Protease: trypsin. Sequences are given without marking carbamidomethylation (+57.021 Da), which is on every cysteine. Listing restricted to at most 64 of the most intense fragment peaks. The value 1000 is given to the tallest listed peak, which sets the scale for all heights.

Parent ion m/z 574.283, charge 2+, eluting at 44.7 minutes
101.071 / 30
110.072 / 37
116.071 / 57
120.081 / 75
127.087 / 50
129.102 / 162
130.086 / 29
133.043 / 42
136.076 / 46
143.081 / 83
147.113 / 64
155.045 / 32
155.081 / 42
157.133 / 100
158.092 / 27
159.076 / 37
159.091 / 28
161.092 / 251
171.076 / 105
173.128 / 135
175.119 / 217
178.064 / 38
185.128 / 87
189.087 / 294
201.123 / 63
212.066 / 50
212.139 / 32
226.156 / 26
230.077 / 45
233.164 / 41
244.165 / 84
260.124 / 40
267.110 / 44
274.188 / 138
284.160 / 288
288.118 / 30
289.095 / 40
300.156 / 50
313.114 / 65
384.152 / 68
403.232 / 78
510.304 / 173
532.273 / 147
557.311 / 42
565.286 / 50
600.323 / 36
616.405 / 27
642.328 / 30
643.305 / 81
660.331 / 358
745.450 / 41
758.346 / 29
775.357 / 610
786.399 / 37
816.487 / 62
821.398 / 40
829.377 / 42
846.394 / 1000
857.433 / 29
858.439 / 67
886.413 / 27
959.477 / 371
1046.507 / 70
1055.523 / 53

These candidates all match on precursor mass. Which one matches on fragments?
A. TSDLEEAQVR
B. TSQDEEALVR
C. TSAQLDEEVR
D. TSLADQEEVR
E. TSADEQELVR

Pick D, TSLADQEEVR. b and y ions that find a matching peak: 5 for A, 5 for B, 8 for C, 10 for D and 6 for E.

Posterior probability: 0.99
Explained peaks:
* 846.394 = y7
* 775.357 = y6
* 959.477 = y8
* 660.331 = y5
* 189.087 = b2
* 284.160 = b3-H2O
* 161.092 = a2
* 175.119 = y1
* 532.273 = y4
* 274.188 = y2
* 173.128 = internal SL-CO
* 171.076 = b2-H2O
* 157.133 = internal LA-CO
* 185.128 = internal LA
* 643.305 = y5-NH3
* 403.232 = y3
* 1046.507 = y9
* 201.123 = internal SL
* 300.156 = internal LAD
* 101.071 = imm Q
* 158.092 = y1-NH3